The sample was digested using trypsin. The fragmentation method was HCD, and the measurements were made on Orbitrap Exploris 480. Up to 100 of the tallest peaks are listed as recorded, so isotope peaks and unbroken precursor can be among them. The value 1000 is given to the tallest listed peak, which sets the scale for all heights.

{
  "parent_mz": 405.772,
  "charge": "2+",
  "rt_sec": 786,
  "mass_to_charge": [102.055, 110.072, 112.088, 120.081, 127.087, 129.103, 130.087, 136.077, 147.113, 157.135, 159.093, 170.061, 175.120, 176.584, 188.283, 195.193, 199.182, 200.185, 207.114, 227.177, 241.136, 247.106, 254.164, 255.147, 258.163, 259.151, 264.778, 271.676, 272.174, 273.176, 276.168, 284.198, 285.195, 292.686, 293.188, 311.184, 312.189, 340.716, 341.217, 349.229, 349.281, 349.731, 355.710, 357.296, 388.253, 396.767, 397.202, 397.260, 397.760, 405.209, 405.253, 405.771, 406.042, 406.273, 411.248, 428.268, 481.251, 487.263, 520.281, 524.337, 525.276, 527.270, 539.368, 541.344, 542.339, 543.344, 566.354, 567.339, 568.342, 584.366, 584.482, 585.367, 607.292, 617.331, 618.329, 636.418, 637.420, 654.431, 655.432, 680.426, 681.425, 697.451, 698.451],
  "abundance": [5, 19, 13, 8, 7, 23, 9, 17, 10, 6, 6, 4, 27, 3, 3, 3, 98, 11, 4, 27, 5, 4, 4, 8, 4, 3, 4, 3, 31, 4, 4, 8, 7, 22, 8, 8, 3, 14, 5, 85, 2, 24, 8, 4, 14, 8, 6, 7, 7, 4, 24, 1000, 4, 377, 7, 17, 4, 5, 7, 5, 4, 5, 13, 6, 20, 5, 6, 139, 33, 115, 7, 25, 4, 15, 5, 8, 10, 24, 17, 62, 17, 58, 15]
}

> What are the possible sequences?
{"ILGVRPR": "probable, 95%"}

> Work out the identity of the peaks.
175.120 (y1 +R), 272.174 (y2 +P), 584.366 (y5 +GVR), 292.686 (y5++), 697.451 (y6 +L), 349.229 (y6++), 227.177 (b2 +IL), 284.198 (b3 +G), 539.368 (b5 +VR), 636.418 (b6 +P), 254.164 (y2-H2O), 255.147 (y2-NH3), 411.248 (y3-NH3), 567.339 (y5-NH3), 680.426 (y6-NH3), 340.716 (y6-NH3++), 199.182 (a2), 396.767 (prec-H2O++), 397.260 (prec-NH3++), 405.771 (prec++), 112.088 (R-NH3 immonium), 200.185 (a2 M+1), 273.176 (y2 M+1), 293.188 (y5++ M+1), 341.217 (y6-NH3++ M+1), 349.731 (y6++ M+1), 397.760 (prec-NH3++ M+1), 406.273 (prec++ M+1), 568.342 (y5-NH3 M+1), 585.367 (y5 M+1), 681.425 (y6-NH3 M+1), 698.451 (y6 M+1)

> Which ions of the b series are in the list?
b2, b3, b5 and b6.

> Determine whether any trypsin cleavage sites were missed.
Zero missed sites.